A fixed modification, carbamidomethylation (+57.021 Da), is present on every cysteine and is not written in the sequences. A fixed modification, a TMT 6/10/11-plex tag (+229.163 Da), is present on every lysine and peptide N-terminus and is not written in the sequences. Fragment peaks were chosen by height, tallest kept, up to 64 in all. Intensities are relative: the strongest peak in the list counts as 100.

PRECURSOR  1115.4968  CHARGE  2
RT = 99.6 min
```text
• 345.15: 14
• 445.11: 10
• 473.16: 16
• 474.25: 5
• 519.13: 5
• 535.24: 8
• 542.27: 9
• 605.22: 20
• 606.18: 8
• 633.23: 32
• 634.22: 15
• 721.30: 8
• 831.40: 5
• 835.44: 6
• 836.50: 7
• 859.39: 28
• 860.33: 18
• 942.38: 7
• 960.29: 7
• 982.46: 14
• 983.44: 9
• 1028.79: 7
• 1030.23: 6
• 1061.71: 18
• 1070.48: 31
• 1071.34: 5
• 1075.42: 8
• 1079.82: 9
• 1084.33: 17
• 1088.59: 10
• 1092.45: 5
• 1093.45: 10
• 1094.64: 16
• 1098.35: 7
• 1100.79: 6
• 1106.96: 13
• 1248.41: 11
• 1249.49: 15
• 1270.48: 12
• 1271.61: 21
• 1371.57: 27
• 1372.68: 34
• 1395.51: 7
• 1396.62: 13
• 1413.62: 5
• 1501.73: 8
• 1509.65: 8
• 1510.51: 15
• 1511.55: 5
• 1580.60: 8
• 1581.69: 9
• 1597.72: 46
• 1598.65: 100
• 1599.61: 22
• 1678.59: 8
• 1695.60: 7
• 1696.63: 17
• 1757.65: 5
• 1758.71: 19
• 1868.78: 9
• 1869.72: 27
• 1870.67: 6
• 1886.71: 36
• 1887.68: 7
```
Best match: DQCPETCQFNSVCLSR
Estimated confidence: 99%
Next best: none close
Modifications: only the fixed ones; Calculated monoisotopic mass: 2228.9816 Da; Share of listed intensity explained: 40%; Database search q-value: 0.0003; Protein: Agrin (Agrn, A2ASQ1); Residues: 288-303; Taxon: Mus musculus
Peak assignments:
```text
• 345.15: 14 = b(1)
• 445.11: 10 = a(2)
• 473.16: 16 = b(2)
• 474.25: 5 = b(2) M+1
• 519.13: 5 = ?
• 535.24: 8 = y(4)
• 542.27: 9 = ?
• 605.22: 20 = a(3)
• 606.18: 8 = ?
• 633.23: 32 = b(3)
• 634.22: 15 = ?
• 721.30: 8 = y(6)
• 831.40: 5 = a(5)
• 835.44: 6 = y(7)
• 836.50: 7 = ?
• 859.39: 28 = b(5)
• 860.33: 18 = b(5) M+1
• 942.38: 7 = b(6)-18
• 960.29: 7 = b(6)
• 982.46: 14 = y(8)
• 983.44: 9 = y(8) M+1
• 1028.79: 7 = ?
• 1030.23: 6 = ?
• 1061.71: 18 = ?
• 1070.48: 31 = ?
• 1071.34: 5 = ?
• 1075.42: 8 = ?
• 1079.82: 9 = ?
• 1084.33: 17 = ?
• 1088.59: 10 = ?
• 1092.45: 5 = ?
• 1093.45: 10 = y(9)-17
• 1094.64: 16 = ?
• 1098.35: 7 = ?
• 1100.79: 6 = ?
• 1106.96: 13 = ?
• 1248.41: 11 = b(8)
• 1249.49: 15 = ?
• 1270.48: 12 = y(10)
• 1271.61: 21 = ?
• 1371.57: 27 = y(11)
• 1372.68: 34 = ?
• 1395.51: 7 = b(9)
• 1396.62: 13 = ?
• 1413.62: 5 = ?
• 1501.73: 8 = ?
• 1509.65: 8 = b(10)
• 1510.51: 15 = ?
• 1511.55: 5 = ?
• 1580.60: 8 = y(13)-17
• 1581.69: 9 = y(13)-17 M+1
• 1597.72: 46 = y(13)
• 1598.65: 100 = ?
• 1599.61: 22 = ?
• 1678.59: 8 = b(12)-17
• 1695.60: 7 = b(12)
• 1696.63: 17 = ?
• 1757.65: 5 = y(14)
• 1758.71: 19 = ?
• 1868.78: 9 = y(15)-17
• 1869.72: 27 = ?
• 1870.67: 6 = ?
• 1886.71: 36 = ?
• 1887.68: 7 = ?
```

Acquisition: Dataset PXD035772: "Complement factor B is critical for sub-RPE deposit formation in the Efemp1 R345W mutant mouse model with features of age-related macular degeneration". The sample analysed here came from Mus musculus. The study tests whether alternative complement pathway factor B (Cfb) is needed for sub-RPE deposit formation in Efemp1 R345W knock-in mice, a model with features of age-related macular degeneration. Eye proteomes from aged mice of different genotypes were compared by TMT11 multiplexed quantitative proteomics. All runs are fractions of one pooled labelled sample. Proteins were proteolysed with trypsin. Acquisition: CID on Orbitrap Fusion Lumos. Fragment m/z values are accurate only to about 0.5.